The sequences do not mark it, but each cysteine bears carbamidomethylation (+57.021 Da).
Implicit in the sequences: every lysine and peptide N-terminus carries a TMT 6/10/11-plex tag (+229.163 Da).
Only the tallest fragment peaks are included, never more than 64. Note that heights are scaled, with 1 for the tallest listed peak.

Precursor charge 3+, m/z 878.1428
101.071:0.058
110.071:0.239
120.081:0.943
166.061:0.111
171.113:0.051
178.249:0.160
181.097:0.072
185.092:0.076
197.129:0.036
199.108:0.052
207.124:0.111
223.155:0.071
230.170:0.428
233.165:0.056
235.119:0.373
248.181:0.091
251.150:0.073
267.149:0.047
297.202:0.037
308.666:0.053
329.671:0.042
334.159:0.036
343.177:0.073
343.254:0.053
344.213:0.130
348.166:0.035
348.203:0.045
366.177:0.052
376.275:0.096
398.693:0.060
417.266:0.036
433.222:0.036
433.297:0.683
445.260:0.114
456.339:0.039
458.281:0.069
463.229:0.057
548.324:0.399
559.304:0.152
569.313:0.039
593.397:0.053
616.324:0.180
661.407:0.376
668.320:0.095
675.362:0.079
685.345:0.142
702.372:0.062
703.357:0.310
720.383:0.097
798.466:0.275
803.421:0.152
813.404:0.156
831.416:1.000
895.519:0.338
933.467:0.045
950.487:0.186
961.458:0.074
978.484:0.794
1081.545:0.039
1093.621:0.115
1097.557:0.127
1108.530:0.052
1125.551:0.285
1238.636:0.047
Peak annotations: b6 at 831.416, imm F at 120.081, b7 at 978.484, y2 at 433.297, tag ion at 230.170, y3 at 548.324, y4 at 661.407, internal PH at 235.119, y6 at 895.519, b5 at 703.357, b8 at 1125.551, y5 at 798.466, imm H at 110.071, a7 at 950.487, b4 at 616.324, b6-H2O at 813.404, b3 at 559.304, a6 at 803.421, b5-H2O at 685.345, b1 at 344.213, a8 at 1097.557, y8 at 1093.621, b2 at 445.260, internal PH-CO at 207.124, y1 at 376.275, a5 at 675.362, b7-NH3 at 961.458, internal HL at 251.150, internal PT-H2O at 181.097, internal HL-CO at 223.155, imm Q at 101.071, internal PHLD at 463.229, internal HLD at 366.177, internal PT at 199.108, b8-NH3 at 1108.530, internal PT-CO at 171.113, b9 at 1238.636, internal PHL at 348.203, internal PTPH at 433.222, a2 at 417.266, internal VP at 197.129
Suggested sequence: NTNGSQFFITTVPTPHLDGK - 99%
Modifications: only the fixed ones | Chemical formula: C113[13C]8H188N28[15N]2O35 | Precursor error: +0.1 ppm | Intensity explained: 86% | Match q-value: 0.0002 | Protein's organism: Homo sapiens

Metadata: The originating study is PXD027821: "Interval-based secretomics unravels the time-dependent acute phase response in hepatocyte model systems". Taxon: Homo sapiens. Conditions of this sample: material: secretome (cell culture supernatant). Enzyme used for proteolysis: trypsin. Tandem mass spectra were obtained on Q Exactive.